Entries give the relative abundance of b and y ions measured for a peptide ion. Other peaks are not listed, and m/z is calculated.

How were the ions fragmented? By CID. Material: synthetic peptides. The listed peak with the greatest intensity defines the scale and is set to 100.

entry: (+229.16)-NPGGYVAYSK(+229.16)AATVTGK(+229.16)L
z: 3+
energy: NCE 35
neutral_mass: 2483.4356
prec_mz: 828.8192
ms2:
- [344.213, 17, "b1"]
- [441.266, 1, "b2"]
- [489.360, 3, "y2"]
- [498.287, 2, "b3"]
- [546.381, 9, "y3"]
- [555.309, 3, "b4"]
- [647.429, 17, "y4"]
- [673.942, 6, "y9^2+"]
- [717.458, 10, "y10^2+"]
- [718.372, 9, "b5"]
- [746.497, 14, "y5"]
- [748.419, 19, "b10^2+"]
- [783.938, 23, "b11^2+"]
- [798.990, 12, "y11^2+"]
- [817.441, 3, "b6"]
- [819.456, 19, "b12^2+"]
- [834.508, 4, "y12^2+"]
- [847.545, 16, "y6"]
- [869.980, 15, "b13^2+"]
- [884.043, 4, "y13^2+"]
- [888.478, 7, "b7"]
- [918.582, 13, "y7"]
- [919.514, 14, "b14^2+"]
- [965.574, 2, "y14^2+"]
- [970.038, 7, "b15^2+"]
- [989.619, 12, "y8"]
- [994.085, 9, "y15^2+"]
- [998.549, 3, "b16^2+"]
- [1022.596, 6, "y16^2+"]
- [1051.541, 5, "b8"]
- [1071.122, 100, "y17^2+"]
- [1138.573, 2, "b9"]
- [1346.877, 1, "y9"]
- [1433.909, 2, "y10"]
- [1596.973, 2, "y11"]
- [1668.010, 1, "y12"]

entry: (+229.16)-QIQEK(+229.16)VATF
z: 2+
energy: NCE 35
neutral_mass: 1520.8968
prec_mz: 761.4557
ms2:
- [358.229, 20, "b1"]
- [471.313, 10, "b2"]
- [543.340, 31, "b5^2+"]
- [592.874, 51, "b6^2+"]
- [599.371, 10, "b3"]
- [628.392, 100, "b7^2+"]
- [678.916, 81, "b8^2+"]
- [728.414, 22, "b4"]
- [794.497, 13, "y5"]
- [923.540, 9, "y6"]
- [1051.599, 13, "y7"]
- [1085.672, 1, "b5"]
- [1164.683, 16, "y8"]
- [1184.740, 1, "b6"]
- [1255.777, 1, "b7"]

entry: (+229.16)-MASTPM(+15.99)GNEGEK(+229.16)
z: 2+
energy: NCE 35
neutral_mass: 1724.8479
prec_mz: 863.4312
ms2:
- [361.211, 25, "b1"]
- [376.276, 25, "y1"]
- [432.248, 25, "b2"]
- [519.280, 50, "b3"]
- [562.340, 50, "y3"]
- [620.328, 100, "b4"]
- [1106.535, 100, "y8"]

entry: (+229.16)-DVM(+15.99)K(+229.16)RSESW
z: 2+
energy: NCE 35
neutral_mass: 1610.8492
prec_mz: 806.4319
ms2:
- [345.197, 16, "b1"]
- [444.266, 5, "b2"]
- [474.783, 2, "b4^2+"]
- [511.285, 4, "y6^2+"]
- [552.834, 9, "b5^2+"]
- [584.803, 8, "y7^2+"]
- [596.350, 5, "b6^2+"]
- [634.337, 100, "y8^2+"]
- [660.871, 41, "b7^2+"]
- [664.305, 8, "y5"]
- [704.387, 15, "b8^2+"]
- [948.559, 2, "b4"]
- [1021.563, 4, "y6"]
- [1104.660, 2, "b5"]
- [1168.598, 1, "y7"]
- [1267.667, 7, "y8"]